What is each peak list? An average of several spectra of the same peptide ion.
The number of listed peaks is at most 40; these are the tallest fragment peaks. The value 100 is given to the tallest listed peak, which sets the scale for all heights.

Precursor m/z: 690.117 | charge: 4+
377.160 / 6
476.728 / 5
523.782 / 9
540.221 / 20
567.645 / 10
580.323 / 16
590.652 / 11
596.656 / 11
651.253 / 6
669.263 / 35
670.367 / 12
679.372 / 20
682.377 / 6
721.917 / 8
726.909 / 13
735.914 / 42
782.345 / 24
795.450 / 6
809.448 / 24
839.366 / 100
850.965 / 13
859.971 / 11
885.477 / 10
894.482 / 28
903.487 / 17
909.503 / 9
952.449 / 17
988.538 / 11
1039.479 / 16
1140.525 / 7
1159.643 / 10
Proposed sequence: LLSRPDVQHLPTIFTSLGLEYDDK [99%]
Chemical formula: C125H197N31O39
Calculated mass: 2756.4385 Da
Intensity explained: 90%
Cleavages seen: 14 of 23
Stretches of unproven order: L1-D6, V7-Q8, P11-T12, D22-K24
Fragment ions: {"y3": 377.160, "y8++": 476.728, "b9++": 523.782, "y4": 540.221, "b10++": 580.323, "y5-H2O": 651.253, "y5": 669.263, "b12-H2O++": 670.367, "b12++": 679.372, "b6": 682.377, "b13-H2O++": 726.909, "b13++": 735.914, "y6": 782.345, "b14++": 809.448, "y7": 839.366, "b15-H2O++": 850.965, "b15++": 859.971, "b16-H2O++": 894.482, "b16++": 903.487, "b8": 909.503, "y8": 952.449, "b18++": 988.538, "y9": 1039.479, "y10": 1140.525, "b10": 1159.643}

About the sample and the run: The sample under study is from Zea mays. The technique used to fragment the peptides was CID.